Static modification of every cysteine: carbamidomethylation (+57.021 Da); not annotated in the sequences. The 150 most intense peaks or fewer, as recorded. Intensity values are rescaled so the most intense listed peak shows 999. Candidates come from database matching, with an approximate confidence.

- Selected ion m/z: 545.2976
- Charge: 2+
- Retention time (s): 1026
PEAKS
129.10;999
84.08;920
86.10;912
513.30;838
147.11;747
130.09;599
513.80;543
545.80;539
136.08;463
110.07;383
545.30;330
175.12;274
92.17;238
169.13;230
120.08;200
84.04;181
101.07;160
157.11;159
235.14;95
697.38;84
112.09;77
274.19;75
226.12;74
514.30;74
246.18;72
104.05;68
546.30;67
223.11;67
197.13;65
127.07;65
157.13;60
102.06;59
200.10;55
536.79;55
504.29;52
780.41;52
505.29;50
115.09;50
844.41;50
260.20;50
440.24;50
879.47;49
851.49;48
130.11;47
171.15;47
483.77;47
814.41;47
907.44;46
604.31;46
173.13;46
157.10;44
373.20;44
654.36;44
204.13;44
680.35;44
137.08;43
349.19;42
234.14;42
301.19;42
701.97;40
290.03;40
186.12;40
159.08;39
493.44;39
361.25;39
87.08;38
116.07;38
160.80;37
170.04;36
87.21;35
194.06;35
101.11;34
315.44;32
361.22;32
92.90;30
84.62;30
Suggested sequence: RPWLSGM[Oxidation]VK (confident)
Theoretical neutral mass: 1088.5801 Da | Error: +0.5 ppm | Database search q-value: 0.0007 | Protein: CheW-like protein (VSAL_I2284, B6EJB4) | Species: Aliivibrio salmonicida | Measured neutral mass: 1088.581 Da | Residues whose order the peaks leave open: R1-W3, L4-G6
Interpreted peaks: 84.08: immonium K-NH3 | 86.10: immonium L/I | 101.11: immonium K | 104.05: immonium M | 112.09: immonium R-NH3 | 129.10: y1-H2O | 130.09: y1-NH3 | 130.11: y1-H2O M+1 | 147.11: y1 | 246.18: y2 | 349.19: b6++ | 440.24: b3 | 513.30: parent-CH4SO++ | 513.80: parent-CH4SO++ M+1 | 514.30: parent-CH4SO++ M+2 | 536.79: parent-NH3++ | 545.30: parent++ | 680.35: b6-NH3 | 697.38: b6 | 780.41: b7-CH4SO | 844.41: b7

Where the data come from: The material is from Aliivibrio salmonicida LFI1238. Sample details: strain: LFI1238; medium: minimal medium with 1% beta-chitin as sole carbon source; time: mid-exponential phase. The protease used was trypsin. Recorded with HCD fragmentation (instrument: Q Exactive).